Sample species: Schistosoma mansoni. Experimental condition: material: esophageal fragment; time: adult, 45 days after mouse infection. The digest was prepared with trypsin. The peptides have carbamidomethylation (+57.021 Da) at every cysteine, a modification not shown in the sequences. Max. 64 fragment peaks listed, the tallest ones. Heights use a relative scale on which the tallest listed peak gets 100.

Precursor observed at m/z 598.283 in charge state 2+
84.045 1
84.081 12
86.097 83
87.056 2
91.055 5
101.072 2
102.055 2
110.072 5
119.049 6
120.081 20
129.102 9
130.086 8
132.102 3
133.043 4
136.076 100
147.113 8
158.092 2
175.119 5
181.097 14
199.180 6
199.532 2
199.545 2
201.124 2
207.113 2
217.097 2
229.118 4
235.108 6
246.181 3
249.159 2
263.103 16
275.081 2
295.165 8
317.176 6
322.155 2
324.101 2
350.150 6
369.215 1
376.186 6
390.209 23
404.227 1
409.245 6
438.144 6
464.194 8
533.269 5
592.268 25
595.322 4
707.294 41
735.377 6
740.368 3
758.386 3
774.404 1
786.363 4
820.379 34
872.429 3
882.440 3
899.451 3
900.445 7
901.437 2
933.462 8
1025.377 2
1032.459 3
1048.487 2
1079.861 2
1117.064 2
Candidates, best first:
- FDIIDSDGTGR	99%
Calculated monoisotopic mass: 1194.5517 Da
Explained intensity: 48%
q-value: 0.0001
Stretches of unproven order: S6-D7, G8-G10
Fragment assignments: 86.097 [L/I immonium]; 707.294 [y7]; 820.379 [y8]; 592.268 [y6]; 390.209 [y4]; 120.081 [F immonium]; 263.103 [b2]; 933.462 [y9]; 235.108 [a2]; 376.186 [b3]; 175.119 [y1]; 229.118 [int DI]; 201.124 [int DI-CO]; 1048.487 [y10]; 158.092 [y1-NH3]